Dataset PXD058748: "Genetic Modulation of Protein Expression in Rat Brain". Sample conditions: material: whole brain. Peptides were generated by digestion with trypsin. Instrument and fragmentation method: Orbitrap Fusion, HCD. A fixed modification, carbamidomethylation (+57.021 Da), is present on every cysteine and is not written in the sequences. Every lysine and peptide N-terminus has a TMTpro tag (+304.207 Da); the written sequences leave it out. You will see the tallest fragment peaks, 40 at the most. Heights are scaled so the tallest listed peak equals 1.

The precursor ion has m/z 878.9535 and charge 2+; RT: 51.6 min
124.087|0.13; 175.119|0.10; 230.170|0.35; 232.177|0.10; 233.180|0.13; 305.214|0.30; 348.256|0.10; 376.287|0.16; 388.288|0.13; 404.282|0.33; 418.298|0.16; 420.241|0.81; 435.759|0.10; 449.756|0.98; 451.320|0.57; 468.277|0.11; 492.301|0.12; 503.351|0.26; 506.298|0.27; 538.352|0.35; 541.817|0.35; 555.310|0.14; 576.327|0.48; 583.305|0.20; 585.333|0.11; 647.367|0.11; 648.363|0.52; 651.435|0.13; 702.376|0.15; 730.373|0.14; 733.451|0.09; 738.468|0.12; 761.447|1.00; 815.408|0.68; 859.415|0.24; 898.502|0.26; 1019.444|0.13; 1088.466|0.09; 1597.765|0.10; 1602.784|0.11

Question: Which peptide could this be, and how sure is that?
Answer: DYFECSLSK (prob. 99%)

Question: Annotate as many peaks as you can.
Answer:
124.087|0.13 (n/a); 175.119|0.10 (n/a); 230.170|0.35 (n/a); 232.177|0.10 (n/a); 233.180|0.13 (n/a); 305.214|0.30 (tag ion); 348.256|0.10 (n/a); 376.287|0.16 (n/a); 388.288|0.13 (n/a); 404.282|0.33 (n/a); 418.298|0.16 (n/a); 420.241|0.81 (b1); 435.759|0.10 (n/a); 449.756|0.98 (y5++); 451.320|0.57 (y1); 468.277|0.11 (n/a); 492.301|0.12 (n/a); 503.351|0.26 (n/a); 506.298|0.27 (n/a); 538.352|0.35 (y2); 541.817|0.35 (n/a); 555.310|0.14 (a2); 576.327|0.48 (n/a); 583.305|0.20 (b2); 585.333|0.11 (n/a); 647.367|0.11 (n/a); 648.363|0.52 (n/a); 651.435|0.13 (y3); 702.376|0.15 (a3); 730.373|0.14 (b3); 733.451|0.09 (n/a); 738.468|0.12 (y4); 761.447|1.00 (n/a); 815.408|0.68 (n/a); 859.415|0.24 (b4); 898.502|0.26 (y5); 1019.444|0.13 (b5); 1088.466|0.09 (b6-H2O); 1597.765|0.10 (n/a); 1602.784|0.11 (n/a)

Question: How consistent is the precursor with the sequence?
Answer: Since the calculated m/z is 878.9572, the error works out to -4.2 ppm.

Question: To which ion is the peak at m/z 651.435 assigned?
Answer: What appears at m/z 651.435 is y3, namely the last 3 residues (LSK), charge 1+.